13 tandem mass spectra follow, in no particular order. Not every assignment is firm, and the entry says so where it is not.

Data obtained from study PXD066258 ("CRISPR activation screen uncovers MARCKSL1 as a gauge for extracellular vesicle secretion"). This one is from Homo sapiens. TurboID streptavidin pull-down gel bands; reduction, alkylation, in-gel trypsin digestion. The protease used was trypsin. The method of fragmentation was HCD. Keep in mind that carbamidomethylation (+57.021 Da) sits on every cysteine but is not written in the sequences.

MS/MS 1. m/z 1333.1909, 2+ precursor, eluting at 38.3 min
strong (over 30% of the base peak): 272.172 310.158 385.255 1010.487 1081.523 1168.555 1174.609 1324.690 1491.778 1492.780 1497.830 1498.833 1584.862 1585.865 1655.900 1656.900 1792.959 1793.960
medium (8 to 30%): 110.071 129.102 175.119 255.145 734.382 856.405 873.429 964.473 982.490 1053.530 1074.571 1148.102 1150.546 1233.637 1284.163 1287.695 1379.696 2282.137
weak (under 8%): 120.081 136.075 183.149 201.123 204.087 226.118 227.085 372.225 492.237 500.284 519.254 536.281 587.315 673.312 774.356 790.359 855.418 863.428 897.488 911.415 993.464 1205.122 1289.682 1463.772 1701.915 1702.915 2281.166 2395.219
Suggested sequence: VTGNFK(bio)HASPILPITEFSDIPR
Confidence: 0.90
Backbone bonds with an ion: 16 of 21; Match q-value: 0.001; Precursor neutral mass: 2664.367 Da
Peaks accounted for: 175.119 is y1 | 272.172 is y2 | 385.255 is y3 | 500.284 is y4 | 587.315 is y5 | 734.382 is y6 | 863.428 is y7 | 964.473 is y8 | 1174.609 is y10 | 1287.695 is y11 | 1497.830 is y13 | 1584.862 is y14 | 1655.900 is y15 | 1792.959 is y16 | 201.123 is b2 | 519.254 is b5 | 873.429 is b6 | 1010.487 is b7 | 1081.523 is b8 | 1168.555 is b9 | 1491.778 is b12 | 1701.915 is b14 | 255.145 is y2-NH3 | 855.418 is b6-H2O | 856.405 is b6-NH3 | 993.464 is b7-NH3 | 1150.546 is b9-H2O | 982.490 is a7 | 1053.530 is a8 | 1324.690 is prec-NH3 2+ | 492.237 is internal K(bio)H | 673.312 is internal GNFK(bio) | 110.071 is imm H | 120.081 is imm F | 1492.780 is b12 13C | 1498.833 is y13 13C | 1585.865 is y14 13C | 1656.900 is y15 13C | 1702.915 is b14 13C | 1793.960 is y16 13C

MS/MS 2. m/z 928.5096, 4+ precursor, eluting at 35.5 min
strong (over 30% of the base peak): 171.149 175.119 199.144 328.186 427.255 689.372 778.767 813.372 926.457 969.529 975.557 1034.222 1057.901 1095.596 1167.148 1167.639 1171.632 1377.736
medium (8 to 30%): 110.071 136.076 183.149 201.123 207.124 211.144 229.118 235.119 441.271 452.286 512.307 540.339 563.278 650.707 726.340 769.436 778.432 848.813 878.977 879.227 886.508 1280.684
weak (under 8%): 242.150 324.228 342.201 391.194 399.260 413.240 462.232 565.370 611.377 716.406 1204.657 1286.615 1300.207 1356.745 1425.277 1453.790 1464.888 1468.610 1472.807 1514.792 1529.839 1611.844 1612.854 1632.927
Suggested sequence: VVEVLAGHGHLYSRIPGLLSPHPLLQLSYTATDR via the M+1 peak
Confidence: 0.90
Backbone bonds with an ion: 16 of 33; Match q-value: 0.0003; Precursor neutral mass: 3710.009 Da (M+1 peak)
Peaks accounted for: 175.119 is y1 | 391.194 is y3 | 462.232 is y4 | 563.278 is y5 | 726.340 is y6 | 813.372 is y7 | 926.457 is y8 | 1280.684 is y11 | 1377.736 is y12 | 689.372 is y12 2+ | 1514.792 is y13 | 1611.844 is y14 | 199.144 is b2 | 328.186 is b3 | 427.255 is b4 | 540.339 is b5 | 611.377 is b6 | 1167.148 is b22 2+ | 778.432 is b22 3+ | 171.149 is a2 | 399.260 is a4 | 183.149 is internal IP-CO | 201.123 is internal LS | 207.124 is internal PH-CO | 211.144 is internal IP | 229.118 is internal VE | 235.119 is internal PH | 242.150 is internal LQ | 324.228 is internal PLL | 342.201 is internal EVL | 413.240 is internal EVLA | 441.271 is internal VEVL | 452.286 is internal PLLQ | 565.370 is internal PLLQL | 110.071 is imm H | 136.076 is imm Y | 778.767 is b22 3+ 13C | 1167.639 is b22 2+ 13C | 1612.854 is y14 13C

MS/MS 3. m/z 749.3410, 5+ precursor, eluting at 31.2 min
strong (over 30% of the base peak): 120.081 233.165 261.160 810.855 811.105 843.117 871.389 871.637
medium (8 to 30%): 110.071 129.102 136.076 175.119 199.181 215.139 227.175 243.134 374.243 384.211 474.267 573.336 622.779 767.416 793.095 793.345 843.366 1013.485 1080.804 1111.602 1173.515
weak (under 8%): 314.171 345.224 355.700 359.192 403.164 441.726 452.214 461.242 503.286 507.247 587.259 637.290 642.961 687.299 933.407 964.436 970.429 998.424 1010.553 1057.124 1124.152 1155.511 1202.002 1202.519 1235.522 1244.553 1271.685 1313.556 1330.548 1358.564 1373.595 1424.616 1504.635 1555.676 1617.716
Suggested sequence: FLLEAGADQEHKTDEMHTALMEACMDGHVEVAR via the M+1 peak
Confidence: 0.98
Backbone bonds with an ion: 17 of 32; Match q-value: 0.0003; Precursor neutral mass: 3741.669 Da (M+1 peak)
Peaks accounted for: 175.119 is y1 | 345.224 is y3 | 474.267 is y4 | 573.336 is y5 | 355.700 is y6 2+ | 767.416 is y7 | 384.211 is y7 2+ | 441.726 is y8 2+ | 1013.485 is y9 | 507.247 is y9 2+ | 1173.515 is y10 | 587.259 is y10 2+ | 1244.553 is y11 | 622.779 is y11 2+ | 1373.595 is y12 | 687.299 is y12 2+ | 1504.635 is y13 | 1617.716 is y14 | 642.961 is y17 3+ | 261.160 is b2 | 374.243 is b3 | 503.286 is b4 | 1057.124 is b28 3+ | 1155.511 is y10-H2O | 233.165 is a2 | 199.181 is internal LL-CO | 215.139 is internal LE-CO | 227.175 is internal LL | 243.134 is internal LE | 314.171 is internal LEA | 110.071 is imm H | 120.081 is imm F

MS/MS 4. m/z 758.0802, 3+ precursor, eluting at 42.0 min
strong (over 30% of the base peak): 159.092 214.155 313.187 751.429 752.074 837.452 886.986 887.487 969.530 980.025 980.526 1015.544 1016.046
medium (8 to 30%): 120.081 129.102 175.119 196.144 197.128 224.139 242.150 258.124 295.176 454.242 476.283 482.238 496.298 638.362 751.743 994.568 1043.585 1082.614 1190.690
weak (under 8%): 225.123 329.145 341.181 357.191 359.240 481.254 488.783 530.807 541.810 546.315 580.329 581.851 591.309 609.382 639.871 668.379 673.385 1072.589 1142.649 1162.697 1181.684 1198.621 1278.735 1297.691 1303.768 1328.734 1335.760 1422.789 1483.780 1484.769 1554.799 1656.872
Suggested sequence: QLAWVGDGVWVSIRLDSTLR via the M+1 peak
Confidence: 0.99
Backbone bonds with an ion: 10 of 19; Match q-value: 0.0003; Precursor neutral mass: 2271.219 Da (M+1 peak)
Peaks accounted for: 175.119 is y1 | 476.283 is y4 | 591.309 is y5 | 530.807 is y9 2+ | 673.385 is y11 2+ | 751.429 is y13 2+ | 837.452 is y15 2+ | 886.986 is y16 2+ | 980.025 is y17 2+ | 1015.544 is y18 2+ | 242.150 is b2 | 313.187 is b3 | 1043.585 is y9-NH3 | 1142.649 is y10-NH3 | 1328.734 is y11-NH3 | 1656.872 is y15-NH3 | 224.139 is b2-H2O | 225.123 is b2-NH3 | 295.176 is b3-H2O | 481.254 is b4-H2O | 482.238 is b4-NH3 | 580.329 is b5-H2O | 214.155 is a2 | 751.743 is prec-H2O 3+ | 752.074 is prec-NH3 3+ | 258.124 is internal AW | 329.145 is internal VGDG | 357.191 is internal AWV | 159.092 is imm W | 887.487 is y16 2+ 13C | 980.526 is y17 2+ 13C | 1016.046 is y18 2+ 13C

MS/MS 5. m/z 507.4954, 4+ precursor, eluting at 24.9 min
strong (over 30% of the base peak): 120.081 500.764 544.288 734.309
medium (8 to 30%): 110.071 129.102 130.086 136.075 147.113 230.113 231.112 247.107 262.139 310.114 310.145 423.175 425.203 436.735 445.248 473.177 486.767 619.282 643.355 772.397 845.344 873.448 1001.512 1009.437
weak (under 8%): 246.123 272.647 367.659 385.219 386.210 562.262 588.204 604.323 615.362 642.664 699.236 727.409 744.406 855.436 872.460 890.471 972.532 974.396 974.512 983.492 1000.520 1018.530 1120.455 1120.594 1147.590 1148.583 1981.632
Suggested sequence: QYLRVETQFQN(deam)GHYDK
Confidence: 0.90
Backbone bonds with an ion: 8 of 15; Precursor neutral mass: 2025.952 Da
Peaks accounted for: 147.113 is y1 | 262.139 is y2 | 425.203 is y3 | 562.262 is y4 | 619.282 is y5 | 310.145 is y5 2+ | 734.309 is y6 | 367.659 is y6 2+ | 1009.437 is y8 | 890.471 is b7 | 1018.530 is b8 | 129.102 is y1-H2O | 130.086 is y1-NH3 | 845.344 is y7-NH3 | 423.175 is y7-NH3 2+ | 544.288 is b4-NH3 | 272.647 is b4-NH3 2+ | 643.355 is b5-NH3 | 772.397 is b6-NH3 | 386.210 is b6-H2O 2+ | 872.460 is b7-H2O | 873.448 is b7-NH3 | 436.735 is b7-H2O 2+ | 1000.520 is b8-H2O | 1001.512 is b8-NH3 | 500.764 is b8-H2O 2+ | 1147.590 is b9-H2O | 230.113 is internal TQ | 310.114 is internal N(deam)GH | 385.219 is internal RVE | 473.177 is internal N(deam)GHY | 110.071 is imm H | 120.081 is imm F | 136.075 is imm Y

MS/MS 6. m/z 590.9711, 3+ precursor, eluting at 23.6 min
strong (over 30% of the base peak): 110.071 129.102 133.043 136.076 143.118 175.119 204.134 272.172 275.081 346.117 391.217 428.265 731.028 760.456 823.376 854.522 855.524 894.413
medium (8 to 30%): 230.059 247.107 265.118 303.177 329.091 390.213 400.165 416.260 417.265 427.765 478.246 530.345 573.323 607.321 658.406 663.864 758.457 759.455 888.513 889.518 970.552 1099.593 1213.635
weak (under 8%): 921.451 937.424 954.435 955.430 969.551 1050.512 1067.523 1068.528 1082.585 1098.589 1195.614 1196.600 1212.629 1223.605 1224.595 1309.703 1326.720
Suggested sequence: CNAVINEDPNNKLIR via the M+1 peak
Confidence: 0.95
Backbone bonds with an ion: 7 of 14; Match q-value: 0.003; Precursor neutral mass: 1769.891 Da (M+1 peak)
Peaks accounted for: 175.119 is y1 | 854.522 is y7 | 427.765 is y7 2+ | 969.551 is y8 | 1098.589 is y9 | 1212.629 is y10 | 275.081 is b2 | 346.117 is b3 | 1195.614 is y10-NH3 | 329.091 is b3-NH3 | 133.043 is a1 | 428.265 is y7 2+ 13C | 855.524 is y7 13C | 970.552 is y8 13C | 1099.593 is y9 13C | 1213.635 is y10 13C

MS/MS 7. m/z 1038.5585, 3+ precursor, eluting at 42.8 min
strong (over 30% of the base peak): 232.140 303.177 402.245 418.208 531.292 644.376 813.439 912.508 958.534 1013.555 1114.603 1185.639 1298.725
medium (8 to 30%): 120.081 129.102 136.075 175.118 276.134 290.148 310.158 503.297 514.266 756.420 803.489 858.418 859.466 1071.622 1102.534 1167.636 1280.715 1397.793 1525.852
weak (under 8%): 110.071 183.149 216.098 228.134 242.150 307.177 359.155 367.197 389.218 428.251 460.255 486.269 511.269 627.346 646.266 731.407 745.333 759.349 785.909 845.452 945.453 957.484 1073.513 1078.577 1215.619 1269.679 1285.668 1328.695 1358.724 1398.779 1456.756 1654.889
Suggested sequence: AAFQIISQVISEATEQVLATTVGK(bio)VAGR
Confidence: 0.90
Backbone bonds with an ion: 23 of 27; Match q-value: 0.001; Precursor neutral mass: 3112.654 Da
Peaks accounted for: 175.118 is y1 | 232.140 is y2 | 303.177 is y3 | 402.245 is y4 | 756.420 is y5 | 813.439 is y6 | 912.508 is y7 | 1013.555 is y8 | 1114.603 is y9 | 1185.639 is y10 | 1298.725 is y11 | 1397.793 is y12 | 1525.852 is y13 | 1654.889 is y14 | 1078.577 is y19 2+ | 290.148 is b3 | 418.208 is b4 | 531.292 is b5 | 644.376 is b6 | 731.407 is b7 | 859.466 is b8 | 958.534 is b9 | 1071.622 is b10 | 1358.724 is b13 | 1167.636 is y10-H2O | 1280.715 is y11-H2O | 514.266 is b5-NH3 | 627.346 is b6-NH3 | 1269.679 is b12-H2O | 503.297 is a5 | 216.098 is internal SQ | 228.134 is internal QV | 242.150 is internal QI | 276.134 is internal FQ | 359.155 is internal TEQ | 389.218 is internal FQI | 428.251 is internal ISQV | 460.255 is internal AFQI | 511.269 is internal VGK(bio) | 120.081 is imm F

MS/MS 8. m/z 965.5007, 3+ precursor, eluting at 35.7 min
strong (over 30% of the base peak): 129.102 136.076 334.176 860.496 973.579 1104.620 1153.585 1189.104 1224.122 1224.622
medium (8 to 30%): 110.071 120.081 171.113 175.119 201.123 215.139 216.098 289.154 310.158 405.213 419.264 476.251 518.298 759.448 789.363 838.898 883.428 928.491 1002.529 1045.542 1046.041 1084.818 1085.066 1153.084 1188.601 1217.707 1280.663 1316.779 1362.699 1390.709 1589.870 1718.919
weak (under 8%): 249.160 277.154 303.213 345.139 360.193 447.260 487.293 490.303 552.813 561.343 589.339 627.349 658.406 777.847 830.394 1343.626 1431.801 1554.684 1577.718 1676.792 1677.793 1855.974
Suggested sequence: IGYLAASQSFHEGTDVIMLTTNQIRK via the M+1 peak
Confidence: 0.99
Backbone bonds with an ion: 19 of 25; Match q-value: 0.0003; Precursor neutral mass: 2893.480 Da (M+1 peak)
Peaks accounted for: 303.213 is y2 | 658.406 is y5 | 759.448 is y6 | 860.496 is y7 | 973.579 is y8 | 487.293 is y8 2+ | 1104.620 is y9 | 552.813 is y9 2+ | 1217.707 is y10 | 1316.779 is y11 | 1431.801 is y12 | 1589.870 is y14 | 1718.919 is y15 | 1855.974 is y16 | 928.491 is y16 2+ | 1045.542 is y18 2+ | 1153.084 is y20 2+ | 1188.601 is y21 2+ | 1224.122 is y22 2+ | 1280.663 is y23 2+ | 1390.709 is y25 2+ | 171.113 is b2 | 334.176 is b3 | 447.260 is b4 | 518.298 is b5 | 589.339 is b6 | 1577.718 is b15 | 789.363 is b15 2+ | 1676.792 is b16 | 838.898 is b16 2+ | 129.102 is y1-H2O | 830.394 is b16-NH3 2+ | 419.264 is a4 | 490.303 is a5 | 561.343 is a6 | 215.139 is internal LT | 216.098 is internal SQ | 249.160 is internal YL-CO | 277.154 is internal YL | 405.213 is internal GYLA | 110.071 is imm H | 120.081 is imm F | 136.076 is imm Y | 1046.041 is y18 2+ 13C | 1153.585 is y20 2+ 13C | 1189.104 is y21 2+ 13C | 1224.622 is y22 2+ 13C | 1677.793 is b16 13C

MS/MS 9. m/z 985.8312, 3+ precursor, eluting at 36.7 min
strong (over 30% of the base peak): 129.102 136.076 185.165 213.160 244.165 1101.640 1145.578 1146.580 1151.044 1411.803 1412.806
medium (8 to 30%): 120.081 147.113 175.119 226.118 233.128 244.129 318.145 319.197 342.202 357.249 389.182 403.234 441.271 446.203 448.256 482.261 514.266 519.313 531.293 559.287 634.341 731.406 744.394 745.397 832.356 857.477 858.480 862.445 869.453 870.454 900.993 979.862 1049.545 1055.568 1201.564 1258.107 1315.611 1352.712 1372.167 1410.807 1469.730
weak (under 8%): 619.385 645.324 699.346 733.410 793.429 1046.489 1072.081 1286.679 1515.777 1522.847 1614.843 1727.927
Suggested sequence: VILDLTPNYRGEN(deam)SWFSTQVDTVATK
Confidence: 0.65
Alternatives: VILDLTPN(deam)YRGENSWFSTQVDTVATK - 0.20
Same sequence; the site is what is uncertain.
Precursor neutral mass: 2954.472 Da
Peaks accounted for (best match): 147.113 is y1 | 319.197 is y3 | 519.313 is y5 | 634.341 is y6 | 733.410 is y7 | 1049.545 is y10 | 1469.730 is y13 | 1151.044 is y20 2+ | 1201.564 is y21 2+ | 1258.107 is y22 2+ | 1315.611 is y23 2+ | 1372.167 is y24 2+ | 213.160 is b2 | 441.271 is b4 | 129.102 is y1-H2O | 185.165 is a2 | 342.202 is internal ILD | 120.081 is imm F | 136.076 is imm Y

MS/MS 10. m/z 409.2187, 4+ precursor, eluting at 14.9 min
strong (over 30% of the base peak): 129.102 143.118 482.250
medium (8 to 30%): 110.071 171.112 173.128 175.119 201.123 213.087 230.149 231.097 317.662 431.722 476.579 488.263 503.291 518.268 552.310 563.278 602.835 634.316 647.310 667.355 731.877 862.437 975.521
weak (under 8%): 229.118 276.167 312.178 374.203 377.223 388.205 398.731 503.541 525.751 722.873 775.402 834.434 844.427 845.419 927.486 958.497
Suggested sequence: AVEETKLSKENQTR via the M+1 peak
Confidence: 0.99
Backbone bonds with an ion: 11 of 13; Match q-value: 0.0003; Precursor neutral mass: 1632.846 Da (M+1 peak)
Peaks accounted for: 175.119 is y1 | 276.167 is y2 | 518.268 is y4 | 647.310 is y5 | 775.402 is y6 | 388.205 is y6 2+ | 862.437 is y7 | 431.722 is y7 2+ | 975.521 is y8 | 488.263 is y8 2+ | 552.310 is y9 2+ | 602.835 is y10 2+ | 667.355 is y11 2+ | 731.877 is y12 2+ | 171.112 is b2 | 844.427 is y7-H2O | 958.497 is y8-NH3 | 722.873 is y12-H2O 2+ | 143.118 is a2 | 173.128 is internal LS-CO | 201.123 is internal LS | 213.087 is internal ET-H2O | 229.118 is internal VE | 230.149 is internal TK | 231.097 is internal ET

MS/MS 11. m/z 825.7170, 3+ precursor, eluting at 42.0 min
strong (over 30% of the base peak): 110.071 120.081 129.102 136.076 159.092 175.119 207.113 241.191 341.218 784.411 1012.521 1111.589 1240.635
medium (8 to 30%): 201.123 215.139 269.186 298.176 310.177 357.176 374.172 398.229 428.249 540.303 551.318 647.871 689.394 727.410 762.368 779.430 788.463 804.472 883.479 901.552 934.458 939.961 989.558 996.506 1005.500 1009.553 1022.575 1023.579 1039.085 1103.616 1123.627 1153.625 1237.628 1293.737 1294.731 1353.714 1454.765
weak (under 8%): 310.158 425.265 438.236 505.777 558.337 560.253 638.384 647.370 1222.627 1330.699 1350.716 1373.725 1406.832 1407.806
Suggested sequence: AYGAM(ox)VSCHMLSELEEVIQYK via the M+1 peak
Confidence: 0.40
Alternatives: AYGAMVSCHM(ox)LSELEEVIQYK via the M+1 peak - 0.30
Same sequence; the site is what is uncertain.
Precursor neutral mass: 2474.129 Da (M+1 peak)
Peaks accounted for (best match): 310.177 is y2 | 438.236 is y3 | 551.318 is y4 | 779.430 is y6 | 1237.628 is y10 | 1350.716 is y11 | 129.102 is y1-H2O | 207.113 is a2 | 110.071 is imm H | 136.076 is imm Y

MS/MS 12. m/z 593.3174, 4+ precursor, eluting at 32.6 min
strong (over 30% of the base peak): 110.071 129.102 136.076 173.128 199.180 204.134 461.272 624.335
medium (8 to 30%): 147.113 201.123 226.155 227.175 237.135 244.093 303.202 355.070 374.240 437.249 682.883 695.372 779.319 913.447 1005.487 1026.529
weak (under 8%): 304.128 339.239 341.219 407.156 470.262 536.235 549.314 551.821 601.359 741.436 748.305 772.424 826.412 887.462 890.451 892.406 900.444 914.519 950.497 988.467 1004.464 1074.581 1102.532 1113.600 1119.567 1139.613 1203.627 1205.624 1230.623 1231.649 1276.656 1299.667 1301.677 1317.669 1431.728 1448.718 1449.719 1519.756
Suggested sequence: LINEYKEDPKLLSMAYSAVGK via the M+1 peak
Confidence: 0.99
Backbone bonds with an ion: 16 of 20; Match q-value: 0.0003; Precursor neutral mass: 2369.240 Da (M+1 peak)
Peaks accounted for: 147.113 is y1 | 204.134 is y2 | 303.202 is y3 | 374.240 is y4 | 461.272 is y5 | 624.335 is y6 | 695.372 is y7 | 826.412 is y8 | 913.447 is y9 | 1026.529 is y10 | 1139.613 is y11 | 682.883 is y13 2+ | 950.497 is y17 2+ | 227.175 is b2 | 341.219 is b3 | 470.262 is b4 | 1005.487 is b8 | 1102.532 is b9 | 772.424 is b13 2+ | 129.102 is y1-H2O | 1119.567 is y20-H2O 2+ | 988.467 is b8-NH3 | 199.180 is a2 | 173.128 is internal LS-CO | 201.123 is internal LS | 226.155 is internal PK | 244.093 is internal NE | 339.239 is internal PKL | 407.156 is internal NEY | 536.235 is internal YKED | 136.076 is imm Y

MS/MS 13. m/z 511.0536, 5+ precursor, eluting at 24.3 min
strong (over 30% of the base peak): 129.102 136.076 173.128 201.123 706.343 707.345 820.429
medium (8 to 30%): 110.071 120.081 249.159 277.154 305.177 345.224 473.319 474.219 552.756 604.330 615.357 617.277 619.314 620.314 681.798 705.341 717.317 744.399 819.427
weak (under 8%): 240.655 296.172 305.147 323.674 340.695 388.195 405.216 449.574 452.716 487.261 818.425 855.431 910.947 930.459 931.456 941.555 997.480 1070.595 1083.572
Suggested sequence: SKEEYQQTWYHEGPNSLKVAR via the M+1 peak
Confidence: 0.90
Backbone bonds with an ion: 6 of 20; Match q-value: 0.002; Precursor neutral mass: 2550.232 Da (M+1 peak)
Peaks accounted for: 345.224 is y3 | 473.319 is y4 | 941.555 is y9 | 1070.595 is y10 | 604.330 is y11 2+ | 474.219 is b4 | 110.071 is imm H | 136.076 is imm Y